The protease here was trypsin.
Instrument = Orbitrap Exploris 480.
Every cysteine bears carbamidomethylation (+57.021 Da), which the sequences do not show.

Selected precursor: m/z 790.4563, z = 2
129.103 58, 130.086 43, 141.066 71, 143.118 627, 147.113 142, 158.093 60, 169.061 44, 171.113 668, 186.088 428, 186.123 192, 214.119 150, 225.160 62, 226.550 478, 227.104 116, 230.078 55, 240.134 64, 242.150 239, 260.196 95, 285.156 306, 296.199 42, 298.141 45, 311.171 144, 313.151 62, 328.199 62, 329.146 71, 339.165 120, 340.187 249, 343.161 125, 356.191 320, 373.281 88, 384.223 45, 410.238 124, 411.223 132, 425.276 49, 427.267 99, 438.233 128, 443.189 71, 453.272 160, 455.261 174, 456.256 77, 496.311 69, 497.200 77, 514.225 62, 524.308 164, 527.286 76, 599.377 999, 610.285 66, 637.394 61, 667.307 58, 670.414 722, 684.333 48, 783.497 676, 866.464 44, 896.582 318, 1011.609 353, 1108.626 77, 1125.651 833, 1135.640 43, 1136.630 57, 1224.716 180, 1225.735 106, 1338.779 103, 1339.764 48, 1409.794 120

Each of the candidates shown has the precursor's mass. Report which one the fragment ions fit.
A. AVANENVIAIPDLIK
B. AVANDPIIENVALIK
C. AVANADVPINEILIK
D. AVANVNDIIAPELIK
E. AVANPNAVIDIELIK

Best fit: D
In terms of matched b and y ions, the counts are 9 for A, 9 for B, 9 for C, 16 for D and 9 for E.

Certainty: confident, 99%
Matched peaks:
* 129.103 = y1-H2O
* 130.086 = y1-NH3
* 143.118 = a2
* 147.113 = y1
* 158.093 = internal AN-CO
* 171.113 = b2
* 186.088 = internal AN
* 186.123 = internal NV-CO
* 214.119 = internal NV
* 227.104 = internal PE
* 230.078 = internal ND
* 242.150 = b3
* 260.196 = y2
* 285.156 = internal VAN
* 298.141 = internal APE
* 328.199 = a4
* 329.146 = internal VND
* 339.165 = b4-NH3
* 340.187 = internal PEL
* 343.161 = internal NDI
* 356.191 = b4
* 373.281 = y3
* 384.223 = internal VANV
* 411.223 = internal IAPE
* 427.267 = a5
* 438.233 = b5-NH3
* 443.189 = internal NVND
* 453.272 = internal PELI
* 455.261 = b5
* 599.377 = y5
* 667.307 = b7-NH3
* 670.414 = y6
* 684.333 = b7
* 783.497 = y7
* 896.582 = y8
* 1011.609 = y9
* 1108.626 = y10-NH3
* 1125.651 = y10
* 1224.716 = y11
* 1409.794 = y13